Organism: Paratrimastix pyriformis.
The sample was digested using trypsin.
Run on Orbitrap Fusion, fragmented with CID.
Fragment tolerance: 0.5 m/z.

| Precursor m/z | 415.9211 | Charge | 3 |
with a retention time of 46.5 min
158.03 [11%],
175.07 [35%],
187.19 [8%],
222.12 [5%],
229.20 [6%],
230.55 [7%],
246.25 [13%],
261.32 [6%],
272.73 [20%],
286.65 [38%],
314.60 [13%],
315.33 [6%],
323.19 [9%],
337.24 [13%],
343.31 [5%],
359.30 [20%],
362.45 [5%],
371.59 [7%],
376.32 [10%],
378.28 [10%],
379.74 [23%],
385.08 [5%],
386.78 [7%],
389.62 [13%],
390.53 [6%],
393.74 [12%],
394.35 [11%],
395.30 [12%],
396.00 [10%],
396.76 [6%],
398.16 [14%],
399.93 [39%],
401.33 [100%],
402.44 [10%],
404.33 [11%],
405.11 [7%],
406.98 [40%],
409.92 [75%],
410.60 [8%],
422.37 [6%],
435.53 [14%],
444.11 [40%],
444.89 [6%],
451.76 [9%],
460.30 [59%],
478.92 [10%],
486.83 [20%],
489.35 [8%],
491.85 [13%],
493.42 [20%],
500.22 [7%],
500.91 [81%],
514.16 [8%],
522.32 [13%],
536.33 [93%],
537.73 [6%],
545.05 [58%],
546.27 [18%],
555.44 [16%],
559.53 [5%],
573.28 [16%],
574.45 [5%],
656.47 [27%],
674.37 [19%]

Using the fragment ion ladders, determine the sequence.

The precursor appears at m/z 415.9211 with charge 3+; its neutral mass is 1244.741 Da.

y ladder as read from the C-terminus, with water plus a proton (19.018) as the base:
y1 175.07: +156.05 = R
y2 246.25: +71.18 = A
y3 359.30: +113.05 = L/I
y4 460.30: +101.00 = T
y5 573.28: +112.98 = L/I
y6 674.37: +101.09 = T
MH+ minus the last y ion: 571.38 = perhaps R + W, after taking off the terminal +229.16 (order unknown)

Combined: [gap 571.38]TLTLAR. These steps give only the mass of each gap. Read L as L or I.

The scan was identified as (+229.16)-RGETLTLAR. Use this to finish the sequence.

The gap of 571.38 is (+229.16)-RGE, calculated 571.328.
Calculated mass 1244.740 Da; observed 1244.741 Da.

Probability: 99%
Marked peaks:
- 536.33: b8++
- 500.91: b7++
- 409.92: prec-H2O+++
- 460.30: y4
- 444.11: b6++
- 286.65: b3++
- 175.07: y1
- 359.30: y3
- 674.37: y6
- 573.28: y5
- 337.24: b4++
- 246.25: y2
- 158.03: y1-NH3
- 230.55: y4++
- 574.45: y5 iso1